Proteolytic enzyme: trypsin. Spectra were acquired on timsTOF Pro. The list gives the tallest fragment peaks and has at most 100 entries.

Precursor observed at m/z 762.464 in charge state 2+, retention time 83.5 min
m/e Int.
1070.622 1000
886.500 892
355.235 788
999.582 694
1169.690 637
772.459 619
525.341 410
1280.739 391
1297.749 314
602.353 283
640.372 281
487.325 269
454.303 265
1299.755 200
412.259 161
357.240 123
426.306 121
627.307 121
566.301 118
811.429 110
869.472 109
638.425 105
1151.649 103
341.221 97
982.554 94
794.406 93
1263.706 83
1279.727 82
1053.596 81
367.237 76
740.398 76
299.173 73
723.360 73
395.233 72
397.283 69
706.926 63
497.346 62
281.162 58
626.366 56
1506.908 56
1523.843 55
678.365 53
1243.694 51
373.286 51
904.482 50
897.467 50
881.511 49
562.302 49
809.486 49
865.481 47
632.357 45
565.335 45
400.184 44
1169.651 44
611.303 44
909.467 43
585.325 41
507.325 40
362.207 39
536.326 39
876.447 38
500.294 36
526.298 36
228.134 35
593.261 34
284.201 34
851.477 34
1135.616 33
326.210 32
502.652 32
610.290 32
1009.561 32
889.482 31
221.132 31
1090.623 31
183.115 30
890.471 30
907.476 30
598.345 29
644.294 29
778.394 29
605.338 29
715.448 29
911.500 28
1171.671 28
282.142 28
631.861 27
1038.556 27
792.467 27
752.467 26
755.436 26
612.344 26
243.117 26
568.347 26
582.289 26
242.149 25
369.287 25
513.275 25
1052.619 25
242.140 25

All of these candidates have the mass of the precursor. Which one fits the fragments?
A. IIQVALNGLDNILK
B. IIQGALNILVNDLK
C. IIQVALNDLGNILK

The answer is A, IIQVALNGLDNILK.

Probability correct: 99%
Fragment annotation:
* 373.286 = y3
* 487.325 = y4
* 602.353 = y5
* 772.459 = y7
* 886.500 = y8
* 999.582 = y9
* 500.294 = y9 2+
* 1070.622 = y10
* 1169.690 = y11
* 1297.749 = y12
* 355.235 = b3
* 454.303 = b4
* 525.341 = b5
* 638.425 = b6
* 752.467 = b7
* 809.486 = b8
* 1151.649 = b11
* 585.325 = y5-NH3
* 755.436 = y7-NH3
* 869.472 = y8-NH3
* 982.554 = y9-NH3
* 1052.619 = y10-H2O
* 1053.596 = y10-NH3
* 1279.727 = y12-H2O
* 640.372 = y12-H2O 2+
* 507.325 = b5-H2O
* 792.467 = b8-NH3
* 426.306 = a4
* 497.346 = a5
* 228.134 = QV internal
* 242.149 = IQ internal
* 299.173 = QVA internal
* 341.221 = IQV internal
* 400.184 = NGLD internal
* 412.259 = IQVA internal